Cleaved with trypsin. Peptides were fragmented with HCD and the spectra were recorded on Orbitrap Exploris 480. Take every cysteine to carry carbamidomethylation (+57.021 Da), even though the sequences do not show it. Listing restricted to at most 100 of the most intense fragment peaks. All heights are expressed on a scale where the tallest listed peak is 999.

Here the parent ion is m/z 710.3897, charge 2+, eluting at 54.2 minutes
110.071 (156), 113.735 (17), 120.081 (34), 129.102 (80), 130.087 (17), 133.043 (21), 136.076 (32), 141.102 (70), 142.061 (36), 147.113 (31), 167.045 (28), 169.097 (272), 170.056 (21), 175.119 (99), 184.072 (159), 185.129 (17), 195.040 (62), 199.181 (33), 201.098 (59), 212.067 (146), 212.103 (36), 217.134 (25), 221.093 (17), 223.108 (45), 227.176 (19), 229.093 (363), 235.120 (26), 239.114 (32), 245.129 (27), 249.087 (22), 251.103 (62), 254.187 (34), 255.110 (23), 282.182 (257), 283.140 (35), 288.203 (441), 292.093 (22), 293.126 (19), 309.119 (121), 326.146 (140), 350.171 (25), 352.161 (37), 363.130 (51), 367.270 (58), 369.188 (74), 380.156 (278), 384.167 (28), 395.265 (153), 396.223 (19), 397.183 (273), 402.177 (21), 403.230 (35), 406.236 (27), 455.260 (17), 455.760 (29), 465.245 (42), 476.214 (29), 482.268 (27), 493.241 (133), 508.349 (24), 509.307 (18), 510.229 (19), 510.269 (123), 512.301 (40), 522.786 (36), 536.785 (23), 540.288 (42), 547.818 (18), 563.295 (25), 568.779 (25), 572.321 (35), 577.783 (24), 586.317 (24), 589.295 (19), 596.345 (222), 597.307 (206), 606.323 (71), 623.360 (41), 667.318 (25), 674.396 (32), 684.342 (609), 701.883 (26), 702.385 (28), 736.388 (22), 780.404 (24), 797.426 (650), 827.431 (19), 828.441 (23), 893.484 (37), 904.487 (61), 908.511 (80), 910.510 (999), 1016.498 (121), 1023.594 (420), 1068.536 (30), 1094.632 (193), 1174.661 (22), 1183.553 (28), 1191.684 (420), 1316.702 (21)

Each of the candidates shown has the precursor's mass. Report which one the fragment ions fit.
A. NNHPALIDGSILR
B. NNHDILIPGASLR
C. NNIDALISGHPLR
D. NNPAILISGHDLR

Select D (NNPAILISGHDLR). Matched ions (b and y): 5 for A, 5 for B, 5 for C and 19 for D.

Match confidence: 99%
Fragment annotation:
175.119	y1
288.203	y2
403.230	y3
540.288	y4
597.307	y5
684.342	y6
797.426	y7
910.510	y8
455.760	y8^2
1023.594	y9
512.301	y9^2
1094.632	y10
547.818	y10^2
1191.684	y11
596.345	y11^2
229.093	b2
326.146	b3
397.183	b4
510.269	b5
667.318	y6-NH3
780.404	y7-NH3
893.484	y8-NH3
1174.661	y11-NH3
212.067	b2-NH3
309.119	b3-NH3
380.156	b4-NH3
493.241	b5-NH3
606.323	b6-NH3
201.098	a2
369.188	a4
141.102	int. PA-CO
169.097	int. PA
185.129	int. AI
199.181	int. IL-CO
212.103	int. NP
227.176	int. IL
282.182	int. PAI
283.140	int. NPA
395.265	int. PAIL
396.223	int. NPAI
508.349	int. PAILI
110.071	Imm-H